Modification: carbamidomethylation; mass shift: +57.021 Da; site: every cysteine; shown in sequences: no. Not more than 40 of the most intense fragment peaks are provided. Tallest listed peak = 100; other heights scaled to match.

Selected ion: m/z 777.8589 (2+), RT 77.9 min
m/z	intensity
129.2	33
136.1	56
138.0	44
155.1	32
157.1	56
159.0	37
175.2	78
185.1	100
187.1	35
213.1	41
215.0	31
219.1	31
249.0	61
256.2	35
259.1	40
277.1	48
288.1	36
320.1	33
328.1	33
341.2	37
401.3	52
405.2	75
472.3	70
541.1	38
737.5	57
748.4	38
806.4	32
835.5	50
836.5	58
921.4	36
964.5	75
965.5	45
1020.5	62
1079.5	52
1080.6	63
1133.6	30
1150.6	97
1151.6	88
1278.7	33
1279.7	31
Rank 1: M[+15.9949]EQADESFEALLR, confident, 99%
Theoretical neutral mass: 1553.7032 Da
Error: +0.0 ppm
Share of listed intensity explained: 52%
Cleavages seen: 10 of 12
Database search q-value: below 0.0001
Precursor neutral mass: 1553.703 Da
Residues whose order the peaks leave open: M1-E2, F8-E9
Fragment assignments: 175.2 = y1 | 288.1 = y2 | 401.3 = y3 | 472.3 = y4 | 748.4 = y6 | 835.5 = y7 | 964.5 = y8 | 1079.5 = y9 | 1150.6 = y10 | 1278.7 = y11 | 277.1 = b2 | 405.2 = b3 | 157.1 = y1-H2O | 259.1 = b2-H2O | 249.0 = a2 | 965.5 = y8 isotope | 1151.6 = y10 isotope | 1279.7 = y11 isotope

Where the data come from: Taxon: Mycolicibacterium smegmatis. Sample conditions: material: whole cells; medium: Middlebrook 7H9; time: mid-exponential phase (OD600 0.8); genotype: nagA deletion mutant. Enzymatic digestion was performed using trypsin. Spectra were acquired on Orbitrap Fusion. MS2 resolution: low (0.5 m/z tolerance).